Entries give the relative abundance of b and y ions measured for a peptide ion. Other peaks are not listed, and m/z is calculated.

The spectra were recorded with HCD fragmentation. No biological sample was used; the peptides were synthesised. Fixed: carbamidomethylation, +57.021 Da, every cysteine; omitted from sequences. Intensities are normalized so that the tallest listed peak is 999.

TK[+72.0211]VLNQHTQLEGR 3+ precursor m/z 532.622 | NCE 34
  175.1190, 999 y1
  703.3734, 944 y6
  647.8467, 891 y11²⁺
  840.4323, 693 y7
  598.3126, 658 y10²⁺
  302.1711, 611 b2
  232.1404, 414 y2
  602.3256, 344 y5
  420.7198, 298 y7²⁺
  401.2395, 256 b3
  1082.5337, 214 y9
  541.7705, 195 y9²⁺
  201.1234, 183 b3²⁺
  968.4908, 160 y8
  361.1830, 114 y3
  474.2671, 104 y4
  181.0951, 101 y3²⁺

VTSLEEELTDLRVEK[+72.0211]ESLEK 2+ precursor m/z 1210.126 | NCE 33
  1302.7263, 999 y10
  201.1234, 418 b2
  476.2715, 408 y4
  276.1554, 367 y2
  147.1128, 347 y1
  1614.8221, 304 b14
  1518.8010, 268 y12
  1386.7111, 230 b12
  288.1554, 227 b3
  805.4302, 214 y6
  1889.9702, 199 y15
  1417.7533, 188 y11
  1110.0681, 185 y18²⁺
  788.3672, 169 b7
  389.2395, 156 y3

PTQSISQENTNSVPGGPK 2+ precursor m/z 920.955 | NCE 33
  455.2613, 999 y5
  1314.6284, 255 y13
  414.1983, 147 b4
  327.1663, 124 b3
  1099.5378, 92 y11
  970.4952, 76 y10
  1514.7445, 57 y15
  1427.7125, 53 y14
  244.1656, 53 y2
  856.4523, 52 y9
  358.2085, 50 y4
  554.3297, 48 y6
  1227.5964, 47 y12
  301.1870, 46 y3
  641.3617, 42 y7
  755.4046, 38 y8
  199.1077, 37 b2
  527.2824, 17 b5
  614.3018, 17 y12²⁺
  614.3144, 17 b6
  147.1128, 12 y1

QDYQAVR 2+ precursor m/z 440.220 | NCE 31
  345.2245, 999 y3
  175.1190, 764 y1
  636.3464, 629 y5
  473.2831, 597 y4
  274.1874, 319 y2
  751.3734, 274 y6
  244.0928, 142 b2
  407.1561, 121 b3
  318.6768, 85 y5²⁺
  237.1452, 33 y4²⁺
  705.3203, 26 b6
  376.1903, 4 y6²⁺
  535.2147, 2 b4

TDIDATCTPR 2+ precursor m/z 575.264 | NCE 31
  820.3618, 999 y7
  175.1190, 829 y1
  217.0819, 671 b2
  705.3348, 563 y6
  634.2977, 388 y5
  272.1717, 261 y2
  933.4459, 252 y8
  445.1929, 121 b4
  373.2194, 81 y3
  1048.4728, 49 y9
  317.6525, 19 y5²⁺
  617.2777, 18 b6
  878.3560, 11 b8

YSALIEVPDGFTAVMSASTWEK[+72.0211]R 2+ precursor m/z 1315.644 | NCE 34
  1854.8690, 999 y16
  175.1190, 811 y1
  322.1397, 534 b3
  435.2238, 436 b4
  1642.7894, 328 y14
  1167.5463, 316 y9
  1036.5059, 227 y8
  375.2350, 221 y2
  1266.6147, 210 y10
  1438.6995, 199 y12
  1190.5963, 150 y21²⁺

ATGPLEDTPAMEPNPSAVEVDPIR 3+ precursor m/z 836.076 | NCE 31
  385.2558, 999 y3
  1082.5841, 987 y10
  175.1190, 561 y1
  827.4622, 493 y7
  500.2827, 338 y4
  728.3937, 330 y6
  541.7957, 233 y10²⁺
  785.3676, 219 b8
  684.3199, 179 b7
  898.4993, 178 y8
  1213.5405, 166 b12
  985.5313, 162 y9
  1196.6270, 160 y11
  1293.6797, 159 y12
  953.4575, 156 b10
  1084.4979, 115 b11
  569.2930, 106 b6
  599.3511, 102 y5
  647.3435, 95 y12²⁺
  327.1663, 94 b4
  414.2347, 79 y7²⁺
  882.4203, 64 b9
  288.2030, 61 y2
  440.2504, 59 b5
  230.1135, 38 b3
  1424.6362, 24 b14
  1679.7582, 16 b17
  711.8648, 15 y13²⁺
  1521.6890, 15 b15
  1167.5677, 14 y22²⁺
  969.4673, 8 y18²⁺

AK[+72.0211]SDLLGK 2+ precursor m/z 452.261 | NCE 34
  632.3614, 999 y6
  204.1343, 905 y2
  317.2183, 420 y3
  147.1128, 377 y1
  272.1605, 322 b2
  430.3024, 229 y4
  832.4775, 159 y7
  545.3293, 134 y5
  416.7424, 127 y7²⁺
  359.1925, 105 b3
  474.2195, 66 b4
  587.3035, 43 b5

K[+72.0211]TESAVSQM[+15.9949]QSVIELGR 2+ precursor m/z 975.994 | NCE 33
  1263.6361, 999 y11
  474.2671, 527 y4
  1362.7046, 460 y12
  302.1711, 457 b2
  232.1404, 426 y2
  345.2245, 379 y3
  587.3511, 372 y5
  431.2137, 314 b3
  901.5101, 307 y8
  773.4516, 298 y7
  1048.5455, 225 y9
  1520.7737, 208 y14
  1176.6041, 197 y10
  175.1190, 186 y1
  1433.7417, 167 y13
  589.2828, 154 b5
  686.4196, 143 y6
  1649.8163, 126 y15
  688.3512, 93 b6
  518.2457, 83 b4
  1750.8640, 30 y16
  903.4418, 26 b8
  1050.4772, 22 b9

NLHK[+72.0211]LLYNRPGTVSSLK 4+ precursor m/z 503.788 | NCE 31
  611.3329, 999 y11²⁺
  147.1128, 594 y1
  529.8013, 408 y10²⁺
  667.8750, 369 y12²⁺
  678.3933, 258 b5
  565.3093, 237 b4
  434.2609, 207 y4
  283.1583, 105 b4²⁺
  595.6721, 101 y15³⁺
  633.3668, 83 y16³⁺
  260.1969, 75 y2
  788.4512, 71 y8
  824.4750, 67 y14²⁺
  661.3724, 57 b10²⁺
  612.8460, 55 b9²⁺
  724.4170, 55 y13²⁺
  347.2289, 45 y3
  533.3293, 43 y5
  791.4774, 37 b6
  228.1343, 34 b2
  740.4070, 34 b12²⁺
  339.7003, 32 b5²⁺
  317.6921, 24 y6²⁺
  394.7292, 20 y8²⁺
  634.3770, 19 y6
  445.5858, 16 y12³⁺
  584.9846, 14 b15³⁺
  217.6341, 12 y4²⁺
  689.8831, 11 b11²⁺
  407.8911, 11 y11³⁺
  876.9732, 8 b15²⁺
  460.2578, 6 b11³⁺
  1224.6848, 5 b9
  441.2507, 5 b10³⁺
  833.4572, 4 b14²⁺
  267.1683, 3 y5²⁺
  944.5524, 2 y9
  691.3985, 2 y7
  954.5407, 1 b7

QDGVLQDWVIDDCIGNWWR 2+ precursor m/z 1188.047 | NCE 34
  1334.5946, 999 y10
  991.4567, 843 y7
  1106.4836, 683 y8
  1221.5106, 675 y9
  301.1143, 587 b3
  175.1190, 580 y1
  244.0928, 574 b2
  1433.6631, 479 y11
  1619.7423, 465 y12
  400.1827, 405 b4
  718.3420, 377 y5
  1734.7693, 268 y13
  361.1983, 166 y2
  547.2776, 125 y3
  661.3205, 117 y4
  1975.9120, 112 y15
  513.2667, 85 b5
  831.4260, 83 y6
  1862.8279, 71 y14

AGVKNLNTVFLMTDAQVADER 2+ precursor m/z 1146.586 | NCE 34
  1703.8785, 999 b16
  175.1190, 902 y1
  1802.9469, 232 b17
  1873.9840, 232 b18
  228.1343, 187 b3
  1389.7559, 84 b13
  1575.8199, 74 b15